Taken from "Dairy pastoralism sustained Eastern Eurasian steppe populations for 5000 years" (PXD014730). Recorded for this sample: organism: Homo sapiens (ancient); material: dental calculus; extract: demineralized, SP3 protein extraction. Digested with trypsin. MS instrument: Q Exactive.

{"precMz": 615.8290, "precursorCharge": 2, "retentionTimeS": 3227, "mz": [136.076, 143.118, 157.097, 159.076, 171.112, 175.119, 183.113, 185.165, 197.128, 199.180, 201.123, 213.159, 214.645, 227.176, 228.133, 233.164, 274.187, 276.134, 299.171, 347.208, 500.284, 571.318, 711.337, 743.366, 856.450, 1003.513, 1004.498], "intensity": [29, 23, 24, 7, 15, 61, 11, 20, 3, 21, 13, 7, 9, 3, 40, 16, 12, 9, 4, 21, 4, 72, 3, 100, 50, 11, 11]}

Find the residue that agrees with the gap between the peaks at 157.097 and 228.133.
The two peaks differ by 71.036; this matches alanine (A), residue mass 71.037.

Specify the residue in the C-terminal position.
R (arginine).

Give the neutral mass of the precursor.
1229.643 Da, which is the difference m/z − 1.00728 multiplied by 2.

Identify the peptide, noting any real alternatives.
VGAFIGDAPEVR, almost certain

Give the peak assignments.
  143.118 int. IG-CO
  157.097 b(2)+
  171.112 int. IG
  175.119 y(1)+
  228.133 b(3)+
  274.187 y(2)+
  276.134 int. GAF
  500.284 y(4)+
  571.318 y(5)+
  743.366 y(7)+
  856.450 y(8)+
  1003.513 y(9)+

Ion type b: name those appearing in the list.
b2 and b3.